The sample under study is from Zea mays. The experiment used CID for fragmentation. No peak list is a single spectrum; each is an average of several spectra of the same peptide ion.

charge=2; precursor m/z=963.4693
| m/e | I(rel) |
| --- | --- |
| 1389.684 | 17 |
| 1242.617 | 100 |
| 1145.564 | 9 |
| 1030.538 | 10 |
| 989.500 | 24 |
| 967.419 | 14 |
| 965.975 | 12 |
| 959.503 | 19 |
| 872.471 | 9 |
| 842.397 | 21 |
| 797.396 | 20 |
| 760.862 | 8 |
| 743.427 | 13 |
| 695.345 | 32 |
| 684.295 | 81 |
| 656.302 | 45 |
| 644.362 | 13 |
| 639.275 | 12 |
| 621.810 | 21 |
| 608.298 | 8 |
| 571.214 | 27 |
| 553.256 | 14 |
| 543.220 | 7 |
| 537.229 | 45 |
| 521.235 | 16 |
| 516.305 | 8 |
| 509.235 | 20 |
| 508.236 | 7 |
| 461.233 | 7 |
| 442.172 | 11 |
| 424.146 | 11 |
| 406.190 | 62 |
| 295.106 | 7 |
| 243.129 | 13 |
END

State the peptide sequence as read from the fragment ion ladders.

With a charge of 2+, the precursor at m/z 963.4693 amounts to 1924.924 Da as a neutral molecule.

y fragments, read from the C-terminus, starting with one water and one proton (19.018):
y 516.305: +497.287 = an open gap
y 644.362: +128.057 = Q
y 743.427: +99.065 = V
y 872.471: +129.044 = E
y 959.503: +87.032 = S
y 1030.538: +71.035 = A
y 1145.564: +115.026 = D
y 1242.617: +97.053 = P
y 1389.684: +147.067 = F
Interval from the last y ion to the full peptide (MH+): 536.25 = an open gap

b series read N-terminus first; origin at a proton (1.007):
b2 243.129: +242.122 = maybe E + L/I, or K + N; order not shown
b3 406.190: +163.061 = Y
b4 537.229: +131.039 = M
b5 684.295: +147.066 = F
b 967.419: +283.124 = maybe P + W; order not shown

Putting the steps together: [gap 242.122]YMFPDASEVQ[gap 497.287]. This is not a full sequence.

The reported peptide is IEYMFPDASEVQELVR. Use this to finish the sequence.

Gap 242.122 -> IE (242.127)
Gap 497.287 -> ELVR (497.296)
Peptide mass: 1924.924 Da (calculated).

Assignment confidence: 99%
Fragment matches: y11+ = 1242.617 | b5+ = 684.295 | b3+ = 406.190 | a5+ = 656.302 | b4+ = 537.229 | y12++ = 695.345 | int(EYMF) = 571.214 | y11++ = 621.810 | y14++ = 842.397 | a4+ = 509.235 | y8+ = 959.503 | y12+ = 1389.684 | b8+ = 967.419 | y6+ = 743.427 | y5+ = 644.362 | b2+ = 243.129 | int(EYM) = 424.146 | int(YMF) = 442.172 | y9+ = 1030.538 | y10+ = 1145.564 | y7+ = 872.471 | y4+ = 516.305 | y13++ = 760.862 | int(YM) = 295.106